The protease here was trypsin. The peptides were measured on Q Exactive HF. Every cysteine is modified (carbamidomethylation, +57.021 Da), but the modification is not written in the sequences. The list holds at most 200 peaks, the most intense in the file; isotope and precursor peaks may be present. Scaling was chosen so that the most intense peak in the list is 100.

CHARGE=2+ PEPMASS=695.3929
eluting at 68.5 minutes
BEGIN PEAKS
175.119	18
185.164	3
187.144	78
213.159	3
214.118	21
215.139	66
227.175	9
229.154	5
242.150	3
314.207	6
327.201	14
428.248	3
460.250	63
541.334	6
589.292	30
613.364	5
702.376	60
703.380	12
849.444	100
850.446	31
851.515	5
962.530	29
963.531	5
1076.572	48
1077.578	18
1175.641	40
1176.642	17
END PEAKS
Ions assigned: 175.119: y1, 185.164: int. IV-CO, 187.144: a2, 213.159: int. IV, 214.118: int. VN, 215.139: b2, 314.207: b3, 327.201: int. IVN, 428.248: b4, 460.250: y4, 541.334: b5, 589.292: y5, 702.376: y6, 703.380: y6 isotope, 849.444: y7, 850.446: y7 isotope, 962.530: y8, 963.531: y8 isotope, 1076.572: y9, 1077.578: y9 isotope, 1175.641: y10, 1176.642: y10 isotope
Leading candidate: TIVNLFLEPSTR, almost certain, 99%
Chemical formula: C63H104N16O19
Error: +3.5 ppm
Share of listed intensity explained: 96%
Cleavages seen: 8 of 11
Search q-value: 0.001
Observed mass: 1388.771 Da